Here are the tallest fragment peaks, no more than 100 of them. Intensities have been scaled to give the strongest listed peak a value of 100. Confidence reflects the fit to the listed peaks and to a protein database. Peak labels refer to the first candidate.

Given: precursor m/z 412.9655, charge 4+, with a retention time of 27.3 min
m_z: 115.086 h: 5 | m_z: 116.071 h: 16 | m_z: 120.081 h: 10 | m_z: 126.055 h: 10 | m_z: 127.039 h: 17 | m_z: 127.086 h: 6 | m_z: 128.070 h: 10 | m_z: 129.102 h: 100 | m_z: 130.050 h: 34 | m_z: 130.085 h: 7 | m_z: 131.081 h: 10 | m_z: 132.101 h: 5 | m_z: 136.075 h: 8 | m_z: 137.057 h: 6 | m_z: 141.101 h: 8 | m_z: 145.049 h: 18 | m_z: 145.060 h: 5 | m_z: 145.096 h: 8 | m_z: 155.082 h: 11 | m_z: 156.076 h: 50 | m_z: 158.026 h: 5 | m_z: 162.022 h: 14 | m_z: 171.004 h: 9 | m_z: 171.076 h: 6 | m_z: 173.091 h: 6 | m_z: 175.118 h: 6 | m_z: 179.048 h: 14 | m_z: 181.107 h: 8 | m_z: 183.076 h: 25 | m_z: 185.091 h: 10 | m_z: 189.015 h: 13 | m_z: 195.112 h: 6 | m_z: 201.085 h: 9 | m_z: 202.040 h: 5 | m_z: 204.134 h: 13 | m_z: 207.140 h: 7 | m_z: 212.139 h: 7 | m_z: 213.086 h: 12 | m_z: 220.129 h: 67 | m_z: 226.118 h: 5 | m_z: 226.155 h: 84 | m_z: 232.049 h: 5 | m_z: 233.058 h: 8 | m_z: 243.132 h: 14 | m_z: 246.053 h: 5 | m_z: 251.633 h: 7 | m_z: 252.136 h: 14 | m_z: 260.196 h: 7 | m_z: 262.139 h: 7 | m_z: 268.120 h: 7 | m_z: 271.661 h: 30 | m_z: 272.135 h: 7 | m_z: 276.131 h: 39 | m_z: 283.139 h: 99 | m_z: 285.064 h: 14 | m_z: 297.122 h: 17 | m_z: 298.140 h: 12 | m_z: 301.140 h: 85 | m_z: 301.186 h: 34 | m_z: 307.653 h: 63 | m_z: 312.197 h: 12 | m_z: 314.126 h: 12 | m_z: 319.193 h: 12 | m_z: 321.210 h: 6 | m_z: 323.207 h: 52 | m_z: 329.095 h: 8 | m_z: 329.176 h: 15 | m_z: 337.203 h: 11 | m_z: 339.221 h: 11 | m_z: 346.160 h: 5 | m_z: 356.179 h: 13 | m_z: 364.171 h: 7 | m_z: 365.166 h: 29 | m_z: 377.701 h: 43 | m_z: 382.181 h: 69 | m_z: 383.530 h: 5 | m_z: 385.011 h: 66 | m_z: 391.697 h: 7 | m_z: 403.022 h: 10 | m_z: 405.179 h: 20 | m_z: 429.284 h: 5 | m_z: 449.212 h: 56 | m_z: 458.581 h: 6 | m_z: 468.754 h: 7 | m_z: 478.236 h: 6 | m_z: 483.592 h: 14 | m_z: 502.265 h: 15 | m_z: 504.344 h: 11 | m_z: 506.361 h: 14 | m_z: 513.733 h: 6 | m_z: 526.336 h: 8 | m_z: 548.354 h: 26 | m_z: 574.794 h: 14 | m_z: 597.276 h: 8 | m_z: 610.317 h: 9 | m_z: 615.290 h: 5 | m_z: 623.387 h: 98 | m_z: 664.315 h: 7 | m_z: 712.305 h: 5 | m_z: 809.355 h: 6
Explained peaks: 204.134 -> y2 | 301.186 -> y3 | 429.284 -> y4 | 526.336 -> y5 | 623.387 -> y6 | 312.197 -> y6^2 | 483.592 -> y13^3 | 130.050 -> b1 | 201.085 -> b2 | 298.140 -> b3 | 513.733 -> b9^2 | 183.076 -> b2-H2O | 173.091 -> a2
Peptide matches:
  [Acetyl]-SAPDEGRRDPPKPKG 90%
Formula: C69H113N23O24 | Monoisotopic mass: 1647.8329 Da | Precursor mass error: +0.0 ppm | Protein: Perilipin-4 (PLIN4, Q96Q06) | Residues: 2-16

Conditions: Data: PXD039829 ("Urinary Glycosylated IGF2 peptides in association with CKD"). Organism: Homo sapiens. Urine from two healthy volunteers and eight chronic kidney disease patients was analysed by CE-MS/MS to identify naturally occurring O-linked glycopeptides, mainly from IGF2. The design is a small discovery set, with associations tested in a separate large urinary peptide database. Urine diluted with urea/NH4OH/SDS, 20 kDa ultrafiltration, PD-10 desalting, lyophilised, reconstituted in water; CE-MS/MS on Orbitrap Velos, positive mode, HCD top 20. The sample: material: urine; method: CE-MS/MS, Orbitrap Velos, positive mode, HCD. Digestion enzyme: none used.